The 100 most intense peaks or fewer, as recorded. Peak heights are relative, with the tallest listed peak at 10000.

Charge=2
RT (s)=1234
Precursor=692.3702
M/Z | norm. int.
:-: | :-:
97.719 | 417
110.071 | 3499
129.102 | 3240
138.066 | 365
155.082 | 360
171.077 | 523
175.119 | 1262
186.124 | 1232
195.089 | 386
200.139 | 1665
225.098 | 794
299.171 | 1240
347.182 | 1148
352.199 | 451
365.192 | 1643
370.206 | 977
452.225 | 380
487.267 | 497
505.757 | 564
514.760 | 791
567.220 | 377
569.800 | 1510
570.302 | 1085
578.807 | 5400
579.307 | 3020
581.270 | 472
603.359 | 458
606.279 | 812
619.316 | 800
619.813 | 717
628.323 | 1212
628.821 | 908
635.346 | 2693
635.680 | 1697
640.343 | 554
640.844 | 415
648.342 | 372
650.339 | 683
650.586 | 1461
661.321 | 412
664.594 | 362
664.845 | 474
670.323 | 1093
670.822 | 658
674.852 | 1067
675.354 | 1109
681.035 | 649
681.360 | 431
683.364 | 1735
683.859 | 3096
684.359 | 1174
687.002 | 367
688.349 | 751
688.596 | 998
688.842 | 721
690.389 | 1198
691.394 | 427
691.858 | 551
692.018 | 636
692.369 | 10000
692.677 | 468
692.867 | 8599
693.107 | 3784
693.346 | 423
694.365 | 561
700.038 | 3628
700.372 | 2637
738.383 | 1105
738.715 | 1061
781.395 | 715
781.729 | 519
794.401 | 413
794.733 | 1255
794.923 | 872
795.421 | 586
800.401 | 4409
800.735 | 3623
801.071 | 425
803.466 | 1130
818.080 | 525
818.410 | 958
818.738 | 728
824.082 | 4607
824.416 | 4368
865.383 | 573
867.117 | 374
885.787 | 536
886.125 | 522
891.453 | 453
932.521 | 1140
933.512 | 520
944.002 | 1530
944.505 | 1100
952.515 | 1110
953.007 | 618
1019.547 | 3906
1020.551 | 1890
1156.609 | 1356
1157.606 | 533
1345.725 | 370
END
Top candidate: NLHSEISGKRDK
Match probability: 99%
Modifications: none; Bond coverage: 8 of 11; Protein match: Desmoplakin (DSP, P15924); Position in protein: 932-943; Protein's organism: Homo sapiens; Neutral mass: 1382.726 Da; Stretches of unproven order: G8-D11
Matched peaks: H immonium = 110.071, y1-H2O+ = 129.102, a2+ = 200.139, b3-H2O+ = 347.182, b3+ = 365.192, b4+ = 452.225, y10-H2O++ = 569.800, y10-H2O++ M+1 = 570.302, y10++ = 578.807, y10++ M+1 = 579.307, b5+ = 581.270, y5+ = 603.359, b11++ = 619.316, b11++ M+1 = 619.813, y11++ = 635.346, precursor-H2O++ = 683.364, precursor-NH3++ = 683.859, precursor-NH3++ M+1 = 684.359, y6+ = 690.389, y6+ M+1 = 691.394, precursor++ = 692.369, precursor++ M+1 = 692.867, b6+ = 694.365, b7+ = 781.395, y7+ = 803.466, y8+ = 932.521, y9+ = 1019.547, y9+ M+1 = 1020.551, y10+ = 1156.609, y10+ M+1 = 1157.606

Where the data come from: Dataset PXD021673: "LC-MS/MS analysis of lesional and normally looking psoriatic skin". The sample was sourced from Homo sapiens. Recorded for this sample: material: healthy skin; clinical group: healthy volunteer. The enzyme used for digestion was trypsin. Acquisition: HCD on Q Exactive.